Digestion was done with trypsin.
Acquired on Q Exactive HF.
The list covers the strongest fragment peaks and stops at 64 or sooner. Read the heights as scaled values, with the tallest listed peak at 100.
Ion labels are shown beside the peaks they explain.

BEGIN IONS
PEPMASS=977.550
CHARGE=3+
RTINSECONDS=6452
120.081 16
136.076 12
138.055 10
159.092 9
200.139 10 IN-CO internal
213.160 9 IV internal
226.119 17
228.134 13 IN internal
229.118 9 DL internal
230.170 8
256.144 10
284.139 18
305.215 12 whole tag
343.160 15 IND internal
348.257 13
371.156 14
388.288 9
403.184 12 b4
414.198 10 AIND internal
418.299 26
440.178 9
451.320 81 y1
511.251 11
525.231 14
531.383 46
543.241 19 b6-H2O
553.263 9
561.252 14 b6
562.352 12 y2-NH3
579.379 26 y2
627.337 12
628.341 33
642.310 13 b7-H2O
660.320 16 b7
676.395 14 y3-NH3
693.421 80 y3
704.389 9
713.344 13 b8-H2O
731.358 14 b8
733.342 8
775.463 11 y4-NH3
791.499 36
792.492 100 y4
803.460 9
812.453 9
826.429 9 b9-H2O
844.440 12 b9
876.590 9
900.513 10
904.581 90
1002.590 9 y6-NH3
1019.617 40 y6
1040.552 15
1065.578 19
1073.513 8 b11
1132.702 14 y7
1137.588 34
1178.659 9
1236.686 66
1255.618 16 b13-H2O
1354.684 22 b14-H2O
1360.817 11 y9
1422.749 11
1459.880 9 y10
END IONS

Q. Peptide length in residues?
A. Length: 25 residues.

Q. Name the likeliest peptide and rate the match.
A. TSVDSAVAINDLSVVVDLLNIVNQK[TMTpro] (confidence 0.99)

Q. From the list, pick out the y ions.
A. y1, y2, y3, y4, y6, y7, y9 and y10.

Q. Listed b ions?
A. b4, b6, b7, b8, b9 and b11.